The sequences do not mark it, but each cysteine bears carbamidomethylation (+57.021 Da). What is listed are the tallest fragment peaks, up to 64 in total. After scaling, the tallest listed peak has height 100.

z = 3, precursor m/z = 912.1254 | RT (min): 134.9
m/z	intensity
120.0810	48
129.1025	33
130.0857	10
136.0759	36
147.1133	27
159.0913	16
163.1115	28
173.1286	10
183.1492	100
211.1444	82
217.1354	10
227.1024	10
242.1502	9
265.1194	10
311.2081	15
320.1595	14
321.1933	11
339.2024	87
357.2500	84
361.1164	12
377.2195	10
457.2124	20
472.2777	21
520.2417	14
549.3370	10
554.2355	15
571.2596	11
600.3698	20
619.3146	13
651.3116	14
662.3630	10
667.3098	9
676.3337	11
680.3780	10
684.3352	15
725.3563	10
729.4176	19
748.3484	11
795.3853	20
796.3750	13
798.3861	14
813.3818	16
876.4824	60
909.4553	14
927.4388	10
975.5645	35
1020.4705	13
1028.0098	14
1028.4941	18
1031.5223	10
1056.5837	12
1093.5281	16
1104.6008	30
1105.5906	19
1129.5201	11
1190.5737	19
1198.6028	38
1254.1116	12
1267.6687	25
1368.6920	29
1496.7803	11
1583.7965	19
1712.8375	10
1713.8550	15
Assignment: PLQPLMDNLESQTYEVFEKDPIK
Assignment confidence: 0.99
Could also be: nothing close
Modifications: none
Molecular formula: C123H192N28O40S
Calculated mass: 2733.3571 Da
Mass error: -1.0 ppm
Intensity explained: 75%
Protein match: Protein arginine N-methyltransferase 5 (PRMT5, O14744)
Organism: Homo sapiens
Precursor neutral mass: 2733.354 Da
Specificity: one end was not made by the enzyme
Residues whose order the peaks leave open: P1-L2, P4-L5, D7-N8, P21-I22
Peak labels: a2 183.15, b3 339.20, y3 357.25, b2 211.14, y7 876.48, immonium F 120.08, y20²⁺ 1198.60, immonium Y 136.08, y8 975.56, y1-H2O 129.10, y9 1104.60, y11 1368.69, y1 147.11, y10 1267.67, y4 472.28, internal-PLMD 457.21, y5 600.37, y13 1583.80, y6 729.42, y18²⁺ 1093.53, y14 M+1 1713.86, a3 311.21, internal-PLMDNL 684.34, y17²⁺ 1028.01, b8 909.46, internal-FEKD 520.24, internal-MDN 361.12, y21-NH3²⁺ 1254.11, internal-PLMDN 571.26, b3-H2O 321.19, y12 1496.78, y11-NH3²⁺ 676.33, y1-NH3 130.09, b5 549.34, y14 1712.84, b6-H2O 662.36, internal-TY 265.12, b6 680.38, internal-LQ 242.15

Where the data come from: The sample comes from Homo sapiens. The study asks how the antiviral protein viperin affects cholesterol biosynthesis and which proteins it binds. FLAG-tagged viperin or empty vector was expressed in HEK293T cells, and anti-FLAG immunoprecipitates were analysed by label-free proteomics in triplicate to define the viperin interactome. Experimental condition: strain: HEK293T; material: cells; genotype: 3x-FLAG-viperin overexpression; treatment: anti-FLAG pull-down; extract: anti-FLAG immunoprecipitation. The digesting enzyme was trypsin. For these measurements the instrument was Orbitrap Fusion and fragmentation was done by HCD.